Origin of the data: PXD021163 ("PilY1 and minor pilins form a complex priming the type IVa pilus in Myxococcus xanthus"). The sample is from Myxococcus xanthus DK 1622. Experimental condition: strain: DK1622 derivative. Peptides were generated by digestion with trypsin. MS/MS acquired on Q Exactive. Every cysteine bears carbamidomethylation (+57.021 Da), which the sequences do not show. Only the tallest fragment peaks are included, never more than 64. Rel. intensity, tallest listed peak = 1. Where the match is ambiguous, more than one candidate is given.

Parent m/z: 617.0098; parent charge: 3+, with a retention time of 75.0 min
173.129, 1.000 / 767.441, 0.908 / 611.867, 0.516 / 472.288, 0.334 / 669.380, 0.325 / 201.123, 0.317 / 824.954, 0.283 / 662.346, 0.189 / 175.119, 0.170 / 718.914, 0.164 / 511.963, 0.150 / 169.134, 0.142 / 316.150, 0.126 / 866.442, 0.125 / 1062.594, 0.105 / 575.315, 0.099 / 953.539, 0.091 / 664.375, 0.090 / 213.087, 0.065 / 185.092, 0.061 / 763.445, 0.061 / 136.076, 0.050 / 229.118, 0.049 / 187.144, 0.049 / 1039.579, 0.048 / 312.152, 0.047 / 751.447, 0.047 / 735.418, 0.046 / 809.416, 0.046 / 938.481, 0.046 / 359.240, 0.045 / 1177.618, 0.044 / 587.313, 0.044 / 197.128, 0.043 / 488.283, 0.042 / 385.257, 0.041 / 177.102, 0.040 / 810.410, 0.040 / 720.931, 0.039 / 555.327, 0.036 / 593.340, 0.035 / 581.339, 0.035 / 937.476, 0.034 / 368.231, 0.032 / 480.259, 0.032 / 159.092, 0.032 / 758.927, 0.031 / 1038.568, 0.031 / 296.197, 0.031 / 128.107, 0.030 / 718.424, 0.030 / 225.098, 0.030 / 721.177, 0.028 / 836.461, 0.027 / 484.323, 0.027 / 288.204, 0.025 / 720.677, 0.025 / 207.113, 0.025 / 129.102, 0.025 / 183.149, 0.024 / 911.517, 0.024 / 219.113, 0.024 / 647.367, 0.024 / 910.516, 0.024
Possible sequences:
* SLDPVDLRPGVLDSPLR, probability 99%
Mods: none
Elemental formula: C81H137N23O26
Theoretical neutral mass: 1848.0105 Da
Error: -1.6 ppm
Share of listed intensity explained: 74%
Backbone bonds with an ion: 13 of 16
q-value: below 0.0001
From protein: Acetyltransferase, GNAT family (MXAN_4594, Q1D3L1)
Organism: Myxococcus xanthus
Measured neutral mass: 1848.008 Da
Order not fixed by the main ion series: S1-L2, P9-V11
Assigned peaks:
173.129, 1.000 = a2 / 767.441, 0.908 = y14++ / 611.867, 0.516 = y11++ / 472.288, 0.334 = y4 / 669.380, 0.325 = y12++ / 201.123, 0.317 = b2 / 824.954, 0.283 = y15++ / 662.346, 0.189 = none / 175.119, 0.170 = y1 / 718.914, 0.164 = y13++ / 511.963, 0.150 = y14+++ / 169.134, 0.142 = PV-CO internal / 316.150, 0.126 = b3 / 866.442, 0.125 = none / 1062.594, 0.105 = none / 575.315, 0.099 = b11++ / 953.539, 0.091 = y9 / 664.375, 0.090 = none / 213.087, 0.065 = DP internal / 185.092, 0.061 = SP internal / 763.445, 0.061 = none / 136.076, 0.050 = none / 229.118, 0.049 = LD internal / 187.144, 0.049 = none / 1039.579, 0.048 = none / 312.152, 0.047 = none / 751.447, 0.047 = none / 735.418, 0.046 = none / 809.416, 0.046 = none / 938.481, 0.046 = none / 359.240, 0.045 = none / 1177.618, 0.044 = none / 587.313, 0.044 = y5 / 197.128, 0.043 = PV internal / 488.283, 0.042 = none / 385.257, 0.041 = y3 / 177.102, 0.040 = none / 810.410, 0.040 = none / 720.931, 0.039 = none / 555.327, 0.036 = y10++ / 593.340, 0.035 = none / 581.339, 0.035 = PVDLR internal / 937.476, 0.034 = none / 368.231, 0.032 = y3-NH3 / 480.259, 0.032 = none / 159.092, 0.032 = none / 758.927, 0.031 = y14-NH3++ / 1038.568, 0.031 = none / 296.197, 0.031 = none / 128.107, 0.030 = none / 718.424, 0.030 = none / 225.098, 0.030 = none / 721.177, 0.028 = none / 836.461, 0.027 = none / 484.323, 0.027 = none / 288.204, 0.025 = y2 / 720.677, 0.025 = none / 207.113, 0.025 = none / 129.102, 0.025 = none / 183.149, 0.024 = none / 911.517, 0.024 = none / 219.113, 0.024 = none / 647.367, 0.024 = none / 910.516, 0.024 = none
Apparently also in the isolation window: IGAVHSVVFAGFSSEALR/3 at m/z 616.33, with 359.240 (y3), 488.283 (y4), 662.346 (y6), 664.375 (b7), 763.445 (b8), 809.416 (y7), 866.442 (y8), 910.516 (b9), 937.476 (y9), 1038.568 (b11)